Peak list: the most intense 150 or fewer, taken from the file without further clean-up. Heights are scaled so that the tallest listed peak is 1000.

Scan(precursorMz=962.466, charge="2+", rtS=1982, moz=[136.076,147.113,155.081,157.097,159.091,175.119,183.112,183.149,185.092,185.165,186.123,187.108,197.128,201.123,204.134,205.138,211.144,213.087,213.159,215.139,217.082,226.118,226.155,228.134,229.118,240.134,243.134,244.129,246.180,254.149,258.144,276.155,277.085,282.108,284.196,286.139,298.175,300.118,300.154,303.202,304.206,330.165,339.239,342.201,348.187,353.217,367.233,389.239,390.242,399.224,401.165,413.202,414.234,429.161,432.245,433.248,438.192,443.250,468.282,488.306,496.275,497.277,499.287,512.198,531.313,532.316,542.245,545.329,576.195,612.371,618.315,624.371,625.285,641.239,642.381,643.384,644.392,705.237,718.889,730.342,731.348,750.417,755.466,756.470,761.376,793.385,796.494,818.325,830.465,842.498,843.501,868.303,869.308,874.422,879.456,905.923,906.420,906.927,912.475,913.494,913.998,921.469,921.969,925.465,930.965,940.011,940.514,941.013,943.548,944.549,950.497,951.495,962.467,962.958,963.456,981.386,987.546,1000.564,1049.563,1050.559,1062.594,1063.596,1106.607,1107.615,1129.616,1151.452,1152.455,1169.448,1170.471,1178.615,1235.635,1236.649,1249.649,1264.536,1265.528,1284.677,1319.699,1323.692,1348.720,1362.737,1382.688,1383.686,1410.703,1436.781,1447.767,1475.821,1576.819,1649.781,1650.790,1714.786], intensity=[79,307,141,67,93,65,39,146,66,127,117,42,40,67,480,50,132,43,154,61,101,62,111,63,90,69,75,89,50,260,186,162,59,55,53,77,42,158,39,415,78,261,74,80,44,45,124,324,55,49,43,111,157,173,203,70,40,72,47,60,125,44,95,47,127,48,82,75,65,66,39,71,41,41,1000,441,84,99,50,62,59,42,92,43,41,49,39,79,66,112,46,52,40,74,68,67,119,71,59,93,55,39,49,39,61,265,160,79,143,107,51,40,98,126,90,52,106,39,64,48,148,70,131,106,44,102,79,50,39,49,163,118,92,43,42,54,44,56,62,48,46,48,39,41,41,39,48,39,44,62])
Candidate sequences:
  LPSDEM(ox)EYTSLPGVLEK [99%]
Chemical formula: C84H134N18O31S; Bond coverage: 15 of 16; Protein: Fructose-1,6-bisphosphate aldolase/phosphatase (fbp, A0A7J4MVX9); Position in protein: 340-356; Measured neutral mass: 1922.917 Da
Identified fragments: 147.113: y1; 276.155: y2; 389.239: y3; 488.306: y4; 545.329: y5; 642.381: y6; 755.466: y7; 842.498: y8; 943.548: y9; 1106.607: y10; 1382.688: y12; 905.923: y16++; 211.144: b2; 298.175: b3; 413.202: b4; 542.245: b5; 818.325: b7; 981.386: b8; 258.144: y2-H2O; 624.371: y6-H2O; 1649.781: y15-CH4SO; 625.285: b6-CH4SO; 1151.452: b10-H2O; 1264.536: b11-H2O; 183.149: a2; 962.467: p++; 254.149: internal PGV; 282.108: internal PSD-H2O; 300.118: internal PSD; 342.201: internal VLE; 367.233: internal LPGV; 399.224: internal TSLP; 429.161: internal PSDE; 496.275: internal PGVLE; 576.195: internal PSDEM(ox); 705.237: internal PSDEM(ox)E; 136.076: imm. Y; 390.242: y3 13C; 497.277: internal PGVLE 13C; 643.384: y6 13C; 644.392: y6 13C2; 756.470: y7 13C; 843.501: y8 13C; 906.420: y16++ 13C; 906.927: y16++ 13C2; 944.549: y9 13C; 1107.615: y10 13C; 1152.455: b10-H2O 13C; 1383.686: y12 13C; 1650.790: y15-CH4SO 13C

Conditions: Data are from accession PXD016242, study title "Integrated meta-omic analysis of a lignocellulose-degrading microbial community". Proteins were subjected to digestion with trypsin. MS instrument: Q Exactive | fragmentation: HCD.